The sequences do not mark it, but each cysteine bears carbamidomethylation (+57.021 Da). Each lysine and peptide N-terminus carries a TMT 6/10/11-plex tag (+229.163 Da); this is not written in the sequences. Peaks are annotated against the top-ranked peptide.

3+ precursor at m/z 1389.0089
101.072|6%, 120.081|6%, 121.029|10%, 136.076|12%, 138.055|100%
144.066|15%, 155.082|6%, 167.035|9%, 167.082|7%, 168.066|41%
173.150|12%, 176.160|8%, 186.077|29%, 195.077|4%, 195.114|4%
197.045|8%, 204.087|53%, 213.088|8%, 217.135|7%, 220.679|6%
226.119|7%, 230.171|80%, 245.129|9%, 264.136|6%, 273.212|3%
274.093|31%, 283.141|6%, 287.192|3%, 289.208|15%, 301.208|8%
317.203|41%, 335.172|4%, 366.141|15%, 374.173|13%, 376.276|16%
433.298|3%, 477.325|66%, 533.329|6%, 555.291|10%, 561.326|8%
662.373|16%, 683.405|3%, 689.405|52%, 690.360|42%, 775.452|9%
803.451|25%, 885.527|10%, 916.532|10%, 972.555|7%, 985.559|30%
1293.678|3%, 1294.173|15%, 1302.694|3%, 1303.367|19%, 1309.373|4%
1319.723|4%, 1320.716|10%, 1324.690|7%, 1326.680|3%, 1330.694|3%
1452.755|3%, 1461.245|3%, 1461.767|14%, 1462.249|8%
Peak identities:
101.072: Imm-Q
120.081: Imm-F
226.119: int. APG
230.171: tag ion
283.141: int. PGQ
289.208: a1
317.203: b1
374.173: int. PFE
376.276: y1
477.325: y2
533.329: a3
561.326: b3
662.373: a4
689.405: y4
690.360: b4
775.452: a5
803.451: b5
885.527: y6
916.532: b6
972.555: y7
985.559: b7-H3PO4
Match: SPFEIIS(+79.97)PPAS(+79.97)PPEM(+15.99)TGQRVPSAPGQESPVPDTK, 50%; or SPFEIIS(+79.97)PPASPPEM(+15.99)TGQRVPS(+79.97)APGQESPVPDTK, 20%; or SPFEIIS(+79.97)PPASPPEM(+15.99)TGQRVPSAPGQES(+79.97)PVPDTK, 15%; or SPFEIIS(+79.97)PPASPPEM(+15.99)T(+79.97)GQRVPSAPGQESPVPDTK, 5%
Protein's organism: Mus musculus
Measured neutral mass: 4164.005 Da

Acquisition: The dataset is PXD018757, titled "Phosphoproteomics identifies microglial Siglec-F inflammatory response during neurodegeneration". This sample is of Mus musculus origin. Experimental condition: method: TMT labelled, phosphopeptide enrichment, LC-MS/MS. Protease: trypsin. Ions fragmented via HCD.